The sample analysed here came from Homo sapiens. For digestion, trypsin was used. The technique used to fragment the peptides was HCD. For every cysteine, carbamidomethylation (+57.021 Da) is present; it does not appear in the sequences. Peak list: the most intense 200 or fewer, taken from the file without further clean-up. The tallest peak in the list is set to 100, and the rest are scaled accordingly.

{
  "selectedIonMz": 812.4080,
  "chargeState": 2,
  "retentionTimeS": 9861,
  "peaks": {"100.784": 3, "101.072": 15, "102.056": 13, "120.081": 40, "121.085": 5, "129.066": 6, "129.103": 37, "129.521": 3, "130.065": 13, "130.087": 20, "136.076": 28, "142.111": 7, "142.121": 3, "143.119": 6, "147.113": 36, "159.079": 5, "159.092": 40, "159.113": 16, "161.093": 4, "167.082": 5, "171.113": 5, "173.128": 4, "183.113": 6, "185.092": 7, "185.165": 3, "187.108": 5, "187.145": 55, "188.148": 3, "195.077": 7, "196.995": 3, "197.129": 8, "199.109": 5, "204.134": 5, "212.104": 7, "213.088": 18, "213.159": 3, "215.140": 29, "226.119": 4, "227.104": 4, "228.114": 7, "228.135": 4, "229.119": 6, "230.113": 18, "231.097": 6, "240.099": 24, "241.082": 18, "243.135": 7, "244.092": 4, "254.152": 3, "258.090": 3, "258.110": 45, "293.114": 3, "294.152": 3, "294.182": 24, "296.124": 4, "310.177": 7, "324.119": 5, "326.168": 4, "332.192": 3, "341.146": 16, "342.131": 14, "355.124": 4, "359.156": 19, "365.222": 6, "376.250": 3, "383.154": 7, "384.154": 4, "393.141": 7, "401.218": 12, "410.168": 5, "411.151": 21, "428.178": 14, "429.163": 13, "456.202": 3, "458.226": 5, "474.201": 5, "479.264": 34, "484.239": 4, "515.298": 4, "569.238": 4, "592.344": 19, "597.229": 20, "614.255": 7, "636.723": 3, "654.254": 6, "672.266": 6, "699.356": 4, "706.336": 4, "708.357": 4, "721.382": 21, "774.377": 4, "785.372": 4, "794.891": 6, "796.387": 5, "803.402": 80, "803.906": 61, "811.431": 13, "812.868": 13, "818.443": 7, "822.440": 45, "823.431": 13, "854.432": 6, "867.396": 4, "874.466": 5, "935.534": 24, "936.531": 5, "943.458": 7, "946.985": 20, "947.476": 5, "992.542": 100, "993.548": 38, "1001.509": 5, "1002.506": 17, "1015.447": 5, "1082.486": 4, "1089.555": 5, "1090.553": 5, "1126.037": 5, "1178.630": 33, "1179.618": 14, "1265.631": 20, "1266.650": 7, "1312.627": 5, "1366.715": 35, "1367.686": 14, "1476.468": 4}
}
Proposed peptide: QETSWGLTEINAFK
Conf.: 99%
Chemical formula: C73H110N18O24; Precursor error: +4.6 ppm; Cleavages seen: 12 of 13; Protein match: Peroxisomal ATPase PEX1 (PEX1, O43933); Location: 261-274
Explained peaks: [(101.072, "a1"), (102.056, "immonium E"), (120.081, "immonium F"), (121.085, "immonium F iso1"), (129.103, "y1-H2O"), (130.087, "y1-NH3"), (143.119, "GL-CO internal"), (147.113, "y1"), (159.092, "immonium W"), (171.113, "GL internal"), (187.145, "LT-CO internal"), (188.148, "LT-CO internal iso1"), (197.129, "LT-H2O internal"), (213.088, "ET-H2O internal"), (215.140, "LT internal"), (228.135, "IN internal"), (230.113, "a2"), (231.097, "ET internal"), (240.099, "b2-H2O"), (241.082, "b2-NH3"), (243.135, "EI internal"), (258.110, "b2"), (294.182, "y2"), (341.146, "b3-H2O"), (342.131, "b3-NH3"), (359.156, "b3"), (365.222, "y3"), (428.178, "b4-H2O"), (429.163, "b4-NH3"), (458.226, "TEIN internal"), (479.264, "y4"), (592.344, "y5"), (614.255, "b5-H2O"), (672.266, "b6-NH3"), (721.382, "y6"), (803.402, "precursor-H2O++"), (803.906, "precursor-H2O++ iso1"), (822.440, "y7"), (935.534, "y8"), (936.531, "y8 iso1"), (992.542, "y9"), (993.548, "y9 iso1"), (1015.447, "b9-NH3"), (1178.630, "y10"), (1265.631, "y11"), (1312.627, "b12-H2O"), (1366.715, "y12")]